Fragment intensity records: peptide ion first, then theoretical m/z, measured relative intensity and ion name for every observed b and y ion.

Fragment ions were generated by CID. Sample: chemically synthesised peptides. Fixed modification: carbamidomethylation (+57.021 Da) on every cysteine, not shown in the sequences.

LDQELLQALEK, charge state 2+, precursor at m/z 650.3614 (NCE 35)
229.1183/4 b2
276.1554/20 y2
294.6712/1 y5++
351.2133/1 y6++
357.1768/11 b3
389.2395/16 y3
460.2766/60 y4
472.2766/1 y8++
486.2195/22 b4
536.3058/56 y9++
588.3351/83 y5
593.8193/8 y10++
599.3035/45 b5
701.4192/100 y6
712.3876/62 b6
814.5033/52 y7
840.4462/31 b7
911.4833/13 b8
943.5459/39 y8
1024.5674/38 b9
1071.6045/10 y9
1153.6100/27 b10
1186.6313/5 y10

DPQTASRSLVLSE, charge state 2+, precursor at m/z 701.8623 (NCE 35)
213.0870/1 b2
235.0925/22 y2
341.1456/1 b3
348.1765/28 y3
402.2347/1 y7++
422.2014/1 b8++
442.1932/3 b4
447.2449/11 y4
478.7434/4 b9++
481.2693/1 y9++
513.2303/5 b5
528.2776/44 b10++
560.3290/3 y5
584.8196/91 b11++
595.8224/2 y11++
600.2624/3 b6
628.3357/74 b12++
644.3488/7 y12++
647.3610/4 y6
756.3635/7 b7
803.4622/4 y7
843.3955/7 b8
890.4942/11 y8
956.4796/39 b9
961.5313/6 y9
1055.5480/100 b10
1062.5790/5 y10
1168.6321/50 b11
1190.6376/1 y11
1255.6641/2 b12

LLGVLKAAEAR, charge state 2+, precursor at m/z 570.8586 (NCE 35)
175.1190/11 y1
227.1754/13 b2
246.1561/21 y2
259.1401/4 y5++
284.1969/19 b3
323.1876/2 y6++
348.2444/1 b7++
375.1987/9 y3
383.2653/61 b4
429.2638/7 y8++
446.2358/7 y4
448.2842/9 b9++
496.3493/100 b5
514.3166/32 y10++
517.2729/25 y5
624.4443/6 b6
645.3679/12 y6
695.4814/4 b7
758.4519/13 y7
766.5186/4 b8
857.5203/3 y8
895.5612/5 b9
914.5418/6 y9
966.5983/1 b10
1027.6259/1 y10

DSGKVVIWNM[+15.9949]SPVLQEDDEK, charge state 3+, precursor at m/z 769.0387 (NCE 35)
244.1292/4 b5++
260.0877/5 b3
276.1554/14 y2
318.1296/4 y5++
350.2054/4 b7++
382.1589/12 y6++
388.1827/5 b4
391.1823/5 y3
438.7009/11 y7++
443.2451/10 b8++
487.2511/16 b5
488.2351/12 y8++
500.2665/7 b9++
506.2093/21 y4
536.7615/41 y9++
573.7842/59 b10++
580.2775/29 y10++
586.3195/64 b6
617.3002/34 b11++
635.2519/60 y5
665.8267/17 b12++
699.4036/91 b7
710.8167/81 y12++
715.3608/81 b13++
763.3104/1 y6
803.8563/99 y13++
835.9322/37 b15++
860.3984/72 y14++
876.3945/68 y7
885.4828/55 b8
900.4535/42 b16++
909.9326/23 y15++
957.9669/25 b17++
959.4667/11 y16++
975.4630/32 y8
999.5258/14 b9
1015.4804/24 b18++
1023.5142/17 y17++
1052.0250/20 y18++
1072.5157/100 y9
1080.0017/32 b19++
1095.5410/3 y19++
1146.5612/12 b10
1159.5477/39 y10
1233.5933/24 b11
1306.5831/5 y11
1330.6460/3 b12
1420.6261/2 y12
1429.7144/2 b13
1542.7985/1 b14

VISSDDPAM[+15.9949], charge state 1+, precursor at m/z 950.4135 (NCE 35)
300.1918/1 b3
334.1431/74 y3
387.2238/1 b4
449.1701/20 y4
502.2508/3 b5
564.1970/5 y5
617.2777/21 b6
651.2290/20 y6
714.3304/4 b7
738.2610/100 y7
785.3676/62 b8
851.3452/2 y8